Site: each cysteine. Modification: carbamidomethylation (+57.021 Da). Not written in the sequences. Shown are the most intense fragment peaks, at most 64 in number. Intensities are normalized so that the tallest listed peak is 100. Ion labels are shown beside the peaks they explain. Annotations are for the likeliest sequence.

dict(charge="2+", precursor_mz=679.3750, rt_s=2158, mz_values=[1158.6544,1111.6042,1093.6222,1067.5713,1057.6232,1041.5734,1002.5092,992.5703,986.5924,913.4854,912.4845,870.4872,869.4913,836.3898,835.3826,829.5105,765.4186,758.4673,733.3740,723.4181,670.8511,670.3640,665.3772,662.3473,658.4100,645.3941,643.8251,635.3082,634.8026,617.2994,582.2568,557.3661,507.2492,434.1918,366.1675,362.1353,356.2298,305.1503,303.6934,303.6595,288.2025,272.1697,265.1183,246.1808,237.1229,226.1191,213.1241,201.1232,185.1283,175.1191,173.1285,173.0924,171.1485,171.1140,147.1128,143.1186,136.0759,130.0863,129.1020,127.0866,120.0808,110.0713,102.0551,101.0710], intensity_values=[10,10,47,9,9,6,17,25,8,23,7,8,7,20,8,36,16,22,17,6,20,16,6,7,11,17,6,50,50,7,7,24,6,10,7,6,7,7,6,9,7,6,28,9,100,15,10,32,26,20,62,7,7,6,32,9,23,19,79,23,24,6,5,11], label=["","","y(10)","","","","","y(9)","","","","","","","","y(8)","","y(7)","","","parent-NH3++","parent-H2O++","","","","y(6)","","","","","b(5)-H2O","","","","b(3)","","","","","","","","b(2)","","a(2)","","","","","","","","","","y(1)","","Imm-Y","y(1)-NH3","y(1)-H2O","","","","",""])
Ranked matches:
- TYTYALADALKK (prob. 99%)
Elemental formula: C63H100N14O19
Calculated monoisotopic mass: 1356.7289 Da
Precursor mass error: +4.8 ppm
Share of listed intensity explained: 41%
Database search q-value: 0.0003
Measured neutral mass: 1356.735 Da
Residues whose order the peaks leave open: T1-Y2, A7-K11

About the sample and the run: Organism of origin: Burkholderia sp. H5.7(2011). Conditions of this sample: strain: SRS-46; genome: SAMN08567954; material: cells; treatment: uranyl nitrate; dose: 1000 µM uranium; time: 1 day; medium: 4 M medium with 0.04% yeast extract. Enzyme: trypsin. Instrument: Q Exactive.